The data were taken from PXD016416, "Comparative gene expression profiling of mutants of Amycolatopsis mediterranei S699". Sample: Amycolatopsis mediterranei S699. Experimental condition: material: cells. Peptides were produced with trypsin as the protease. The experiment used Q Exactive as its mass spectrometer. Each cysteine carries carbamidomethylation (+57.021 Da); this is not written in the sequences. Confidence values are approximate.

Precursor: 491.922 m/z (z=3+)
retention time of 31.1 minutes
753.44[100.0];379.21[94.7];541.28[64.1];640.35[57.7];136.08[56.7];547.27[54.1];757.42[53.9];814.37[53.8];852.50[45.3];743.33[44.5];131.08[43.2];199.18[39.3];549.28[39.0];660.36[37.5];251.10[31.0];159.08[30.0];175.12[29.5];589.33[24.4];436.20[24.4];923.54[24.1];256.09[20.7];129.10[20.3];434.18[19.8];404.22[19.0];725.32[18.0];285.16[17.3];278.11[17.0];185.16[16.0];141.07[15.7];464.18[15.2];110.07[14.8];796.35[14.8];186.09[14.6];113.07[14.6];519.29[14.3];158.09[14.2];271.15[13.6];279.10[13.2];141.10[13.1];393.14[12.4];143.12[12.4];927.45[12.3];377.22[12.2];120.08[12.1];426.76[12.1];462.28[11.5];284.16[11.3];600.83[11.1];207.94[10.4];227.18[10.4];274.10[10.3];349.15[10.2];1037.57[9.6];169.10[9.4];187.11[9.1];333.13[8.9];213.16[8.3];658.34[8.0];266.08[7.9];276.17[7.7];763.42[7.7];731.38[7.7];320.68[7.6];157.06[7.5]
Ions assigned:
m/z 175.12: y1 +R
m/z 276.17: y2 +T
m/z 404.22: y3 +Q
m/z 541.28: y4 +H
m/z 271.15: y4++
m/z 640.35: y5 +V
m/z 320.68: y5++
m/z 753.44: y6 +L
m/z 377.22: y6++
m/z 852.50: y7 +V
m/z 426.76: y7++
m/z 923.54: y8 +A
m/z 462.28: y8++
m/z 1037.57: y9 +N
m/z 519.29: y9++
m/z 600.83: y10++ +Y
m/z 658.34: y11++ +D
m/z 159.08: b2 +AS
m/z 274.10: b3 +D
m/z 158.09: y1-NH3
m/z 141.07: b2-H2O
m/z 256.09: b3-H2O
m/z 131.08: a2
m/z 185.16: int(VL-CO)
m/z 186.09: int(NA)
m/z 213.16: int(VL)
m/z 251.10: int(DY-CO)
m/z 278.11: int(YN)
m/z 279.10: int(DY)
m/z 285.16: int(NAV)
m/z 349.15: int(YNA)
m/z 393.14: int(DYN)
m/z 464.18: int(DYNA)
m/z 110.07: H immonium
m/z 136.08: Y immonium
Candidate: ASDYNAVLVHQTR - 0.99
Monoisotopic mass: 1472.7372 Da | Explained intensity: 54% | Cleavages seen: 11 of 12 | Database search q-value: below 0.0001 | Protein's organism: Amycolatopsis mediterranei | Measured neutral mass: 1472.744 Da
Apparently also in the isolation window: EGRPSTDAILTCR [z=3] - y3 436.20, y4 549.28, b7 743.33, b8 814.37, b9 927.45